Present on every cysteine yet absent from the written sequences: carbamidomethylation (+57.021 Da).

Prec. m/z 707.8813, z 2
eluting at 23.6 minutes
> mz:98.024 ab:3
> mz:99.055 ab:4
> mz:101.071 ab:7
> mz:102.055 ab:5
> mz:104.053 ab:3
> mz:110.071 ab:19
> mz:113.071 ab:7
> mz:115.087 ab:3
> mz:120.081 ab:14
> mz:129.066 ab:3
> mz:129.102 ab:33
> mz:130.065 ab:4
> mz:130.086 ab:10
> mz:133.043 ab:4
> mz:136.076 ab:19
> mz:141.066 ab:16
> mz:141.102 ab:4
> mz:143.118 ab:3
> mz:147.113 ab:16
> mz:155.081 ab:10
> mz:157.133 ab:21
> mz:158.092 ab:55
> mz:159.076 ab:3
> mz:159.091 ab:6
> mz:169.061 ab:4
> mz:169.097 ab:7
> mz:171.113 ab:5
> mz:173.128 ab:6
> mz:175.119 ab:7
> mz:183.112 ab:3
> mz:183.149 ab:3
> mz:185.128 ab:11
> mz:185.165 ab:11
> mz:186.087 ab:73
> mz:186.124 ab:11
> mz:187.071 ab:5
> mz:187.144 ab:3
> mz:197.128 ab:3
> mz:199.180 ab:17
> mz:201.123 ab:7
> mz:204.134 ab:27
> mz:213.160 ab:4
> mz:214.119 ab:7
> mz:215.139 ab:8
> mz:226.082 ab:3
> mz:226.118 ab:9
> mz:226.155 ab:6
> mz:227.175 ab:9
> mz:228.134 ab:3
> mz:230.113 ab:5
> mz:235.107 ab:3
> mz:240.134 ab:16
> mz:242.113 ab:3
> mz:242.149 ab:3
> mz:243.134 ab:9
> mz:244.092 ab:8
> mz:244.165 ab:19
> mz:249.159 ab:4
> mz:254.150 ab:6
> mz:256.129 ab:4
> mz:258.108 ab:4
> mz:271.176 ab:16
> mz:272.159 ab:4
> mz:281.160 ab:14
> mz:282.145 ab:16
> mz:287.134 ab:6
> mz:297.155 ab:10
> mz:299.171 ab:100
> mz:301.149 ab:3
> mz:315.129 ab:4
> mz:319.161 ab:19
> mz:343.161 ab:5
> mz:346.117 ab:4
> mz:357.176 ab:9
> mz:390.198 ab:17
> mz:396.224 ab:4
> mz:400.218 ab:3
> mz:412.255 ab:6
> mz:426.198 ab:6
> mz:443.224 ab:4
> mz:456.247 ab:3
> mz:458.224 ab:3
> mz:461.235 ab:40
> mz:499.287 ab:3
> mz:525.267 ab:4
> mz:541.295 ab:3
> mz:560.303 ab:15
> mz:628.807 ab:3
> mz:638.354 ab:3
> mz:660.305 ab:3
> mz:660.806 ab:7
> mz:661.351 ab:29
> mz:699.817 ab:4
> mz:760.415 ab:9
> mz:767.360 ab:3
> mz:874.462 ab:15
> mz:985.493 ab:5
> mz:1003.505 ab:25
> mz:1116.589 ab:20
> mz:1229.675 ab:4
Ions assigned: y1 +K 147.11 | y2 +G 204.13 | y3 +D 319.16 | y4 +A 390.20 | y5 +A 461.24 | y6 +V 560.30 | y7 +T 661.35 | y8 +V 760.42 | y9 +N 874.46 | y10 +E 1003.51 | y11 +L 1116.59 | y12 +L 1229.68 | b2 +NA 186.09 | b3 +L 299.17 | b4 +L 412.26 | b5 +E 541.30 | y1-H2O 129.10 | y1-NH3 130.09 | y2-H2O 186.12 | y3-H2O 301.15 | y5-H2O 443.22 | y10-H2O 985.49 | b2-NH3 169.06 | b3-H2O 281.16 | b3-NH3 282.15 | a2 158.09 | a3 271.18 | VA-CO internal 143.12 | AL-CO internal 157.13 | AD-CO internal 159.08 | VA internal 171.11 | VT-CO internal 173.13 | VT-H2O internal 183.11 | AL internal 185.13 | AD internal 187.07 | LL-CO internal 199.18 | VT internal 201.12 | NV internal 214.12 | LE-CO internal 215.14 | EN-H2O internal 226.08 | LL internal 227.18 | VAA internal 242.15 | LE internal 243.13 | EN internal 244.09 | TVA-H2O internal 254.15 | AAD internal 258.11 | TVA internal 272.16 | AADG internal 315.13 | ENV internal 343.16 | LEN internal 357.18 | LENV internal 456.25 | immonium E 102.06
Best hit: NALLENVTVAADGK (prob. 0.99)
PTMs: none
Elemental formula: C60H103N17O22
Share of listed intensity explained: 72%
Bond coverage: 12 of 13
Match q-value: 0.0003
Source protein: Phosphoenolpyruvate carboxykinase (ATP) (pckA, A0A1H9RMS5)
Residues: 301-314
Precursor neutral mass: 1413.748 Da
Order not shown by the fragments: N1-A2

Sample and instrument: Digest: trypsin. MS2 spectra: HCD, acquired on Q Exactive.